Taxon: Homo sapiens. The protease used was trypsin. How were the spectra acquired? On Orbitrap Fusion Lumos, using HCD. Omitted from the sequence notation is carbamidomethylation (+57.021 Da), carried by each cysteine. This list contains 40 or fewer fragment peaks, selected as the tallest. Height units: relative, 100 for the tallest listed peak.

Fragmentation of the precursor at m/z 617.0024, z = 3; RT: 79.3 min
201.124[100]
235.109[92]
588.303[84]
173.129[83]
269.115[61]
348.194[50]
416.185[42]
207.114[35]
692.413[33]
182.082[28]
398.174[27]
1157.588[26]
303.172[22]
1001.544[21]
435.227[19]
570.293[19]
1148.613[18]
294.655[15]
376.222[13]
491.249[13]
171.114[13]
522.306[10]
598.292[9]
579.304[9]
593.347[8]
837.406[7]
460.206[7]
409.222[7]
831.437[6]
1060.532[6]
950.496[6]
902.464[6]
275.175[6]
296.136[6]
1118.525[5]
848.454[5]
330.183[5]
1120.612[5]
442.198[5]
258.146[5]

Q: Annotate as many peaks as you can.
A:
275.175	y2
376.222	y3
491.249	y4
588.303	y5
294.655	y5^2+
848.454	y7
1060.532	y9
1157.588	y10
579.304	y10^2+
171.114	b2
692.413	b7
1001.544	b10
1148.613	b11
258.146	y2-NH3
570.293	y5-H2O
831.437	y7-NH3
296.136	int. SHA
409.222	int. LSHA
442.198	int. PN[+0.9840]TQ

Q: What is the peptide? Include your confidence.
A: VALLSHAPPDFLPN[+0.9840]TQK
Match confidence: 98%

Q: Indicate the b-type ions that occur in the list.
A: b2, b7, b10 and b11.

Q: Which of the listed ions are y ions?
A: y2, y3, y4, y5, y7, y9 and y10.

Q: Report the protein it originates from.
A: Collagen alpha-6(VI) chain (COL6A6, A6NMZ7), residues 2010 to 2026.